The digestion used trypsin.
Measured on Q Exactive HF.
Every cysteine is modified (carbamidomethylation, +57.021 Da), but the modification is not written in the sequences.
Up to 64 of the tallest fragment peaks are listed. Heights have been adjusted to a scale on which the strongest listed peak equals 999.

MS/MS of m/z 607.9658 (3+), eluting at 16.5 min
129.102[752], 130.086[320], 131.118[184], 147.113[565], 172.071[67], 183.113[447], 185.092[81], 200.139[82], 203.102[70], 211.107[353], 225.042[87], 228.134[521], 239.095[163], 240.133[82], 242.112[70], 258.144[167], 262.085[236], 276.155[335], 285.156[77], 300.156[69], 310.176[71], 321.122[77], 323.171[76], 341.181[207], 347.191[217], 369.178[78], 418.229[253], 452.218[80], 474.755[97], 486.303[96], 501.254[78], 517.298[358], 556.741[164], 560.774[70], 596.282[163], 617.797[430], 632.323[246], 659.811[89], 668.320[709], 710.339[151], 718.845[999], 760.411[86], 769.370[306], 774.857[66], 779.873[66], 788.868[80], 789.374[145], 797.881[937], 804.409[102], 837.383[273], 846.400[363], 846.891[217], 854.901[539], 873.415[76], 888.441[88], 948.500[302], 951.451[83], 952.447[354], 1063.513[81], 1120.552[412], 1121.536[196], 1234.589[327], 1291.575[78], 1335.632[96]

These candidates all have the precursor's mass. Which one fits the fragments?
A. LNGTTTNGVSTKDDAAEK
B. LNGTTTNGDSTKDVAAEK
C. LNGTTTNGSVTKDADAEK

Candidate B, LNGTTTNGDSTKDVAAEK. The counts of b and y ions that match are 17 for A, 22 for B and 17 for C.

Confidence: near certain
Ions assigned: {"129.10": "y1-H2O", "130.09": "y1-NH3", "147.11": "y1", "172.07": "int. NG", "185.09": "int. TT-H2O", "200.14": "a2", "203.10": "int. TT", "211.11": "b2-NH3", "228.13": "b2", "258.14": "y2-H2O", "276.16": "y2", "285.16": "b3", "347.19": "y3", "369.18": "b4-NH3", "418.23": "y4", "474.76": "y9++", "517.30": "y5", "560.77": "y11++", "617.80": "y12++", "632.32": "y6", "659.81": "y13-NH3++", "668.32": "y13++", "710.34": "y14-NH3++", "718.85": "y14++", "760.41": "y7", "769.37": "y15++", "788.87": "y16-H2O++", "789.37": "y16-NH3++", "797.88": "y16++", "854.90": "y17++", "948.50": "y9", "1063.51": "y10", "1120.55": "y11", "1234.59": "y12", "1335.63": "y13"}